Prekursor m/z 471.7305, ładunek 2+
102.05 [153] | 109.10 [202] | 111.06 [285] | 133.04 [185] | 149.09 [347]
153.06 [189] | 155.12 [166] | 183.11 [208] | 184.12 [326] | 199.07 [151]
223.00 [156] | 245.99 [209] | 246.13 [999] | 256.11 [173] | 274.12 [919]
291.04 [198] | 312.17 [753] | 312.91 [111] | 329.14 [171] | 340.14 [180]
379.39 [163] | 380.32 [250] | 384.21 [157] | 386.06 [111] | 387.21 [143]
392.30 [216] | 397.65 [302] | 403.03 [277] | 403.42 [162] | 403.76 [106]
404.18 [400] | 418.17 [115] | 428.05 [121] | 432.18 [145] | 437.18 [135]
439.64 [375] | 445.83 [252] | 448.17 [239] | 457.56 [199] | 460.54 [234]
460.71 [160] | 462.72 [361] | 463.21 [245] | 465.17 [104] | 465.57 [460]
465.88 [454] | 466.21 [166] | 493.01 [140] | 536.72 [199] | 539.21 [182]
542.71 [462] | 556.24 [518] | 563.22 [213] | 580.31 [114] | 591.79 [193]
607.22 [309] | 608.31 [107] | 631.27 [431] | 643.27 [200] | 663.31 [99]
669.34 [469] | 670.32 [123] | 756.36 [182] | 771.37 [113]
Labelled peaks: {"y2 +HR": 312.17, "y4 +ED": 556.24, "y5 +L": 669.34, "b2 +C[+57.0215]L": 274.12, "b3 +L": 387.21, "b5 +ED": 631.27, "y4-NH3": 539.21, "b2-H2O": 256.11, "a2": 246.13, "precursor-H2O 2+": 462.72, "precursor-NH3 2+": 463.21, "imm. E": 102.05}
Putative peptide: C[+57.0215]LLEDHR, probability 60% or none of these, probability 40%
Observed mass: 941.446 Da

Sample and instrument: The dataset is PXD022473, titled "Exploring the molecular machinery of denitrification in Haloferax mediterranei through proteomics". Sample from Haloferax mediterranei ATCC 33500. Sample details: strain: R-4 (ATCC 33500); material: membrane fraction (detergent micelles); genotype: wild type; treatment: anaerobic with 50 mM nitrate (denitrifying); time: 6 days anaerobic incubation; medium: 20% salt water with 0.5% yeast extract; extract: Triton X-100 solubilised membrane proteins; method: reversed-phase peptide LC, positive ESI QTOF, Auto MS/MS. The enzyme used for digestion was trypsin. Ions fragmented via CID.